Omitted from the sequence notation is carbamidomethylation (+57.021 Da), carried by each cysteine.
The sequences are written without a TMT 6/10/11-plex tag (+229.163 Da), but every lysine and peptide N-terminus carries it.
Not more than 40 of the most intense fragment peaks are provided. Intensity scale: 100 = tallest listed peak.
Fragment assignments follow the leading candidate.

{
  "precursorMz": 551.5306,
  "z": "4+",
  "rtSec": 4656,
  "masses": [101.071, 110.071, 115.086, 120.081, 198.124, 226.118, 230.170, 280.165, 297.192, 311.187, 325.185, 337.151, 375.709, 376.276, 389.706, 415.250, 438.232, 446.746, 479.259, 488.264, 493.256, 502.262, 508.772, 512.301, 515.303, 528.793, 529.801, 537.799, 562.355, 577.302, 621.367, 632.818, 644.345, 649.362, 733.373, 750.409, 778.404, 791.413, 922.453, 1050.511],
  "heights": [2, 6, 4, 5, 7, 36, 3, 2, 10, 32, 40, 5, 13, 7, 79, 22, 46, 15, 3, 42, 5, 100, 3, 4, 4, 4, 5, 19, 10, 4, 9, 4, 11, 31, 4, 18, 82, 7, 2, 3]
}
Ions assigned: 376.28 = y1, 562.36 = y2, 508.77 = y6++, 577.30 = y7++, 515.30 = b3, 644.35 = b4, 791.41 = b5, 922.45 = b6, 1050.51 = b7, 632.82 = y8-NH3++, 101.07 = Q immonium, 110.07 = H immonium, 120.08 = F immonium, 230.17 = tag ion
Best candidate: DGLEFMQHSETHWK
ID confidence: 0.90
PTMs: only the fixed ones
Elemental formula: C93[13C]8H149N23[15N]2O28S
Monoisotopic mass: 2202.0934 Da
Mass error: -0.0 ppm
Share of listed intensity explained: 10%
Protein's organism: Felis catus
Observed mass: 2202.093 Da
Residues the ladder does not order: D1-L3, S9-H12

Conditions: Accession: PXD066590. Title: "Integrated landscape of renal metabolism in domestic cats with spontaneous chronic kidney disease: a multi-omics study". Sample from Felis catus. Sample details: material: kidney medulla. Digestion was done with trypsin. Spectrometer: Orbitrap Fusion Lumos.